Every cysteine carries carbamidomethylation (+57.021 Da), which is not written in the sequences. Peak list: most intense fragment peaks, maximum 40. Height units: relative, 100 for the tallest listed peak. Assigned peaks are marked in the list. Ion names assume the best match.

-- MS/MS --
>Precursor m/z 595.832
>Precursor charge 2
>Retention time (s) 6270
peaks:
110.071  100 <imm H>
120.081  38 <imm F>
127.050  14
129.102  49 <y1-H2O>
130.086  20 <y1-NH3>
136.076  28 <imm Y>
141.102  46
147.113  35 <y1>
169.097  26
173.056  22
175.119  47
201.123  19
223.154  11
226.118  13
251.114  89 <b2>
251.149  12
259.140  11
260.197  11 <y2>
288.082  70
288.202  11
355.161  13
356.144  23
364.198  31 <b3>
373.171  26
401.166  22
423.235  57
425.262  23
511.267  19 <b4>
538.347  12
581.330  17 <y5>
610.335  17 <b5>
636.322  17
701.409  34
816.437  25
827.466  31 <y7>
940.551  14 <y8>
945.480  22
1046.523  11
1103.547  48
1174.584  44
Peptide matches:
#1 (+42.01)-AHIFVYGTLK (prob. 99%)
Elemental formula: C58H87N13O14
Monoisotopic mass: 1189.6495 Da
Intensity explained: 42%
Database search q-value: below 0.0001
From protein: Gamma-glutamylaminecyclotransferase (Ggact, Q923B0)
Residues: 2-11
Taxon: Mus musculus
Order not fixed by the main ion series: A1-H2, Y6-T8
Further peaks fit a co-eluting peptide: GDDLLPAGTEDYIHIR/3 at m/z 595.63, with b2 173.056, y1 175.119, b3 288.082, y2 288.202, b4 401.166, y3 425.262, y4 538.347, y5 701.409, y6 816.437, y7 945.480, y8 1046.523, y9 1103.547, y10 1174.584

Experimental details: Organism of origin: Mus musculus. The protease used was trypsin. Instrument used: Orbitrap Exploris 480. Fragmentation used: HCD.